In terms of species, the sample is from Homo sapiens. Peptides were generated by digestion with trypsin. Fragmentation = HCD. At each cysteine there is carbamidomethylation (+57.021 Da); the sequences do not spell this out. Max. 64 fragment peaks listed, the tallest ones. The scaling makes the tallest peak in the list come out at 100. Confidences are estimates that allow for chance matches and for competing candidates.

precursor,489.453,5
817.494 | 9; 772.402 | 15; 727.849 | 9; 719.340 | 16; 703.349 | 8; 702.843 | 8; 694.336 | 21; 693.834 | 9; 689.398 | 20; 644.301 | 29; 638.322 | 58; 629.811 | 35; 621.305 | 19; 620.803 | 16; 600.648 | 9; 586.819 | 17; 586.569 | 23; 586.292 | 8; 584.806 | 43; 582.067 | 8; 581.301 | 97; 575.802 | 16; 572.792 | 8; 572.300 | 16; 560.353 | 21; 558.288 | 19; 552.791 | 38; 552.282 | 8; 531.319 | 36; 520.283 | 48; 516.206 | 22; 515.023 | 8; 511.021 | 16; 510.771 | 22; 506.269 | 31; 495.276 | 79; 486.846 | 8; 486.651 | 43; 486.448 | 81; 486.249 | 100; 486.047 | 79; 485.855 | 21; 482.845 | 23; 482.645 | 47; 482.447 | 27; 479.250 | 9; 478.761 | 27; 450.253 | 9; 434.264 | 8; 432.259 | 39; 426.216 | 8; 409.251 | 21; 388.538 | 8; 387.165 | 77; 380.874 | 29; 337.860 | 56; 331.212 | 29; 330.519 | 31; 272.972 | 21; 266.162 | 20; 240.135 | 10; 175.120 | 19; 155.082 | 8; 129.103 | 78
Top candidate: DRDEKKGPLENGDGDKEKTGVR (99%)
PTMs: none | Calculated mass: 2442.2099 Da | Share of listed intensity explained: 66% | Backbone bonds with an ion: 15 of 21 | From protein: Polycomb group RING finger protein 2 (PCGF2, P35227) | Residues: 143-164 | Organism: Homo sapiens | Measured neutral mass: 2442.229 Da | Order taken from the database: D1-D3, G7-L9, G14-D15, G20-V21
Fragment assignments: 155.08 is int. GP; 175.12 is y1; 330.52 is y9+++; 331.21 is y3; 387.17 is b3; 409.25 is y7++; 432.26 is y4; 485.86 is prec-H2O^5; 486.05 is prec-NH3^5; 486.25 is prec-NH3^5 isotope; 486.45 is prec-NH3^5 2nd isotope; 486.65 is prec-NH3^5 3rd isotope; 495.28 is y9++; 516.21 is b4; 520.28 is b9++; 552.79 is y10++; 560.35 is y5; 572.30 is y11-H2O++; 572.79 is y11-NH3++; 575.80 is b10-H2O++; 581.30 is y11++; 584.81 is b10++; 600.65 is y17+++; 629.81 is y12-NH3++; 638.32 is y12++; 644.30 is b5; 689.40 is y6; 693.83 is y13-H2O++; 694.34 is y13-NH3++; 702.84 is y13++; 703.35 is y13++ isotope; 719.34 is b13-NH3++; 727.85 is b13++; 772.40 is b6; 817.49 is y7